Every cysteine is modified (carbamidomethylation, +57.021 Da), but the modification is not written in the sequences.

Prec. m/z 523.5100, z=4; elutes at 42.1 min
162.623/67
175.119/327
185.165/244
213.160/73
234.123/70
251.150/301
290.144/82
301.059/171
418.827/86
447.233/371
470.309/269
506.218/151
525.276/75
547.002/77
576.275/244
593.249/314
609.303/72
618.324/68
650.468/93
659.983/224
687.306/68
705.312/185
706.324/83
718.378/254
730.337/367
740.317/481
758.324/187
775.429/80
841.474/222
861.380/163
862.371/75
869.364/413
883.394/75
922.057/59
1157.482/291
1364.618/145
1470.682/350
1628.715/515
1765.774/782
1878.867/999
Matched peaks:
m/z 175.119: y1
m/z 185.165: a2
m/z 213.160: b2
m/z 251.150: LH internal
m/z 290.144: y2
m/z 506.218: y4
m/z 593.249: y5
m/z 659.983: y16+++
m/z 740.317: y6
m/z 758.324: y12++
m/z 869.364: y7
m/z 883.394: y14++
m/z 1157.482: y9
m/z 1628.715: y13
m/z 1765.774: y14
m/z 1878.867: y15
Best candidate: IVLHLKDDCKEFSSEDR - almost certain
Elemental formula: C89H143N25O31S; Calculated monoisotopic mass: 2090.0103 Da; Mass error: +0.3 ppm; Explained intensity: 60%; Order not shown by the fragments: K6-D8, C9-K10, S14-E15

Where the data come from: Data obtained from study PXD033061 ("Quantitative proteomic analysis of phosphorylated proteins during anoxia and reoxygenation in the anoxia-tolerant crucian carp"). The sample is from Carassius carassius. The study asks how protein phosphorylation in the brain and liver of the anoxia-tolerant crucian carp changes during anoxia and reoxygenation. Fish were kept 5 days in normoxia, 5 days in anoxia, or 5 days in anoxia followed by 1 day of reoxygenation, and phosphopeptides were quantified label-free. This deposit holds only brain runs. Sample details: material: brain; extract: phosphopeptides (TiO2 enrichment). The protease here was trypsin. The peptides were measured on Q Exactive.